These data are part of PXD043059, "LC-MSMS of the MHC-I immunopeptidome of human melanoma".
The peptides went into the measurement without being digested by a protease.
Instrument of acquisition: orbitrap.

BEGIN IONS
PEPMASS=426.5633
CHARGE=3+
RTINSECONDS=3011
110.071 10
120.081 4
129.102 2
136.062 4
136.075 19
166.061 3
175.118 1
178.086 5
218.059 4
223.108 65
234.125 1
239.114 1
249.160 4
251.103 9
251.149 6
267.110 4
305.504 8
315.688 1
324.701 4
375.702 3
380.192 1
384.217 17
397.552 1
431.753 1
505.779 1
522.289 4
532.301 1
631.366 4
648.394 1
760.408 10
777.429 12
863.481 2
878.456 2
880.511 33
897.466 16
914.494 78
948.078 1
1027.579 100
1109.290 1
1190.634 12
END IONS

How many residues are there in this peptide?
A total of 10 residues.

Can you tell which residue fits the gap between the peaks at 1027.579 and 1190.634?
Delta = 163.055; match: tyrosine (Y) (residue mass 163.063).

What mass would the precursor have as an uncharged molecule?
A neutral mass of 1276.668 Da follows from (m/z − 1.00728) × 3.

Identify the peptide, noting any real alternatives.
SYIHEVARRF
Assignment confidence: 0.99

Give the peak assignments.
110.071 = immonium H, 120.081 = immonium F, 136.075 = immonium Y, 223.108 = a2, 239.114 = int. HE-CO, 251.103 = b2, 251.149 = int. IH, 267.110 = int. HE, 305.504 = y7^3+, 324.701 = y5^2+, 380.192 = int. IHE, 397.552 = y9^3+, 505.779 = y8-NH3^2+, 532.301 = y4-NH3, 631.366 = y5-NH3, 648.394 = y5, 760.408 = y6-NH3, 777.429 = y6, 897.466 = y7-NH3, 914.494 = y7, 1027.579 = y8, 1190.634 = y9